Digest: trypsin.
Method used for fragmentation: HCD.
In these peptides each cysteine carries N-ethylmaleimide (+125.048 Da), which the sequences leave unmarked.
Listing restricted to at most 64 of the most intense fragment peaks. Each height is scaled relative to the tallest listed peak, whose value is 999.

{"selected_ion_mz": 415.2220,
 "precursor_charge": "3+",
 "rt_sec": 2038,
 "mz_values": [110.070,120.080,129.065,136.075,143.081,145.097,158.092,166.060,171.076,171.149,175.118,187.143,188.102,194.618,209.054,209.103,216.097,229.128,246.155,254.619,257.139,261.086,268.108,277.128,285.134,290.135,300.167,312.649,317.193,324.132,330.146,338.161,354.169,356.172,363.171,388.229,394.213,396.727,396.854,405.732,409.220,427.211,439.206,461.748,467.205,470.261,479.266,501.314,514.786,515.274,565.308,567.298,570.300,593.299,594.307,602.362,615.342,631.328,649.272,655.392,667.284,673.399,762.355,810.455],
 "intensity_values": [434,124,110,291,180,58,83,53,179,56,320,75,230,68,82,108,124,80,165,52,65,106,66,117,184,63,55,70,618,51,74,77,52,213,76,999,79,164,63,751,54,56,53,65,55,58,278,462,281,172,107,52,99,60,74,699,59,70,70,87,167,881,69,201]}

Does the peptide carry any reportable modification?
No reportable modification.

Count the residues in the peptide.
Residues: 12.

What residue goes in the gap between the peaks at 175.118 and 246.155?
The gap amounts to 71.037; the matching residue is alanine (A) at residue mass 71.037.

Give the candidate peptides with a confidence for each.
1) NTAFHATLAAAR | 0.99

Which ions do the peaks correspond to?
H immonium	110.070
F immonium	120.080
internal AA	143.081
y1-NH3	158.092
y1	175.118
a2	188.102
y4++	194.618
internal HA	209.103
b2	216.097
y2-NH3	229.128
y2	246.155
internal FH-CO	257.139
b5-H2O++	277.128
internal FH	285.134
y3-NH3	300.167
b6-H2O++	312.649
y3	317.193
internal AFH	356.172
b7-H2O++	363.171
y4	388.229
y8-H2O++	396.727
y8++	405.732
prec-H2O+++	409.220
internal AFHA	427.211
y9-H2O++	470.261
y9++	479.266
y5	501.314
y10++	514.786
y11++	565.308
y6	602.362
y7-H2O	655.392
y7	673.399
y8	810.455

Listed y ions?
y1, y2, y3, y4, y5, y6, y7, y8, y9, y10 and y11.

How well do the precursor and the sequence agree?
From the calculated m/z, 415.2229, an error of -2.2 ppm follows.